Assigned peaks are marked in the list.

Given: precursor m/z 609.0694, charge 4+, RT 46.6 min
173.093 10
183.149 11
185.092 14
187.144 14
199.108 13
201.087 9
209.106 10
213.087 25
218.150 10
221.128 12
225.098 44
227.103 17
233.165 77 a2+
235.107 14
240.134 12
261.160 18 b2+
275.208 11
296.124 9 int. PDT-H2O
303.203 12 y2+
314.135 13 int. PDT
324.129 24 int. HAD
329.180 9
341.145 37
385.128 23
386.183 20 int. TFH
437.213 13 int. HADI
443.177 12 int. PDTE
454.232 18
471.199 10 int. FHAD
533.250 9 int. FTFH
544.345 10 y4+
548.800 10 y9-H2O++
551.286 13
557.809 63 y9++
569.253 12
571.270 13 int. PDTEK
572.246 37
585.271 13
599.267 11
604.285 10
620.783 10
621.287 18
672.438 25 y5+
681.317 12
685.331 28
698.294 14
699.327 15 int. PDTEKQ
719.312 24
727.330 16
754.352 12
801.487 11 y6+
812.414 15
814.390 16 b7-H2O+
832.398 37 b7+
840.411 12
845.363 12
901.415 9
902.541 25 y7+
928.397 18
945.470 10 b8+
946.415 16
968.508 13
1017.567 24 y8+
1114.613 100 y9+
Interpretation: LFTFHADIC(cam)TLPDTEKQIK(fo)K
Conf.: 0.85
Next best: none close
Modifications: carbamidomethylation on C9 and formylation on K19 | Formula: C110H173N27O33S | Theoretical neutral mass: 2432.2410 Da | Explained intensity: 47% | From protein: Albumin (ALB, P02769) | Species: Bos taurus | Stretches of unproven order: L1-F2, T3-D7, C9-L11, Q17-I18, K19-K20

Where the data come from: Sample species: Bos taurus. Denatured in 6 M guanidine-HCl with DTT, alkylated with iodoacetamide, desalted, trypsin digested overnight (50:1), C18 desalted; 1 pmol analysed by nanoflow LC-MS/MS on a Q Exactive. Experimental condition: material: commercial serum albumin preparation; commercial source: Merck-Sigma; extract: reduced, carbamidomethylated, trypsin digest. Enzyme used for proteolysis: trypsin. Peptides were fragmented with HCD and the spectra were recorded on Q Exactive.